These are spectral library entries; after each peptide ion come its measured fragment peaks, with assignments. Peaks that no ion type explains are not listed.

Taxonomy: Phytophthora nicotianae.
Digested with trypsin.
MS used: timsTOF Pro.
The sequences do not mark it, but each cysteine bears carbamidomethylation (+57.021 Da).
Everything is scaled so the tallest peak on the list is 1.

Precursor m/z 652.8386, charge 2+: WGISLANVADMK
244.111 0.068 [b2]
426.219 0.035 [b4-H2O]
464.222 0.120 [y4]
557.315 0.024 [b5]
563.299 0.023 [y5]
610.331 0.024 [b6-H2O]
643.834 0.026 [precursor-H2O^2+]
677.334 0.301 [y6]
748.366 0.680 [y7]
824.434 0.348 [b8-NH3]
841.462 0.021 [b8]
844.431 0.034 [y8-NH3]
861.455 0.278 [y8]
931.460 0.022 [y9-NH3]
948.484 1.000 [y9]
1010.499 0.026 [b10-NH3]
1043.546 0.037 [y10-H2O]
1061.571 0.214 [y10]
1101.573 0.023 [y11-NH3]
1118.590 0.322 [y11]
1304.666 0.471 [precursor]
Match probability: 0.99

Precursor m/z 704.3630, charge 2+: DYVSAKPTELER
279.099 0.013 [b2]
378.173 0.014 [b3]
447.189 0.010 [b4-H2O]
744.394 0.146 [y6]
872.485 0.037 [y7]
943.525 0.028 [y8]
1030.557 0.082 [y9]
1129.630 0.048 [y10]
1292.694 0.038 [y11]
1407.718 1.000 [precursor]
Match probability: 0.99

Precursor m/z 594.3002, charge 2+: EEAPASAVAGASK
259.093 0.023 [b2]
330.135 0.015 [b3]
362.206 0.027 [y4]
433.240 0.021 [y5]
532.310 0.050 [y6]
585.288 0.021 [precursor-H2O^2+]
603.349 0.060 [y7]
690.379 0.241 [y8]
761.414 0.156 [y9]
858.469 1.000 [y10]
929.507 0.308 [y11]
Match probability: 0.99

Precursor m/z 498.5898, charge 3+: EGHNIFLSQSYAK
289.646 0.054 [y5-H2O^2+]
333.658 0.047 [y6-NH3^2+]
381.213 0.045 [y3]
422.212 0.043 [internal-GHNI]
438.171 0.099 [b4]
468.250 0.245 [y4]
533.247 0.138 [b5-H2O]
551.258 0.242 [b5]
578.297 0.116 [y5-H2O]
596.306 0.101 [y5]
666.301 0.105 [y6-NH3]
670.328 0.070 [a6]
680.315 0.134 [b6-H2O]
683.338 1.000 [y6]
698.327 0.637 [b6]
779.403 0.098 [y7-NH3]
783.417 0.118 [a7]
793.402 0.039 [b7-H2O]
796.419 0.432 [y7]
811.408 0.109 [b7]
881.415 0.044 [b8-NH3]
943.492 0.084 [y8]
Match probability: 0.90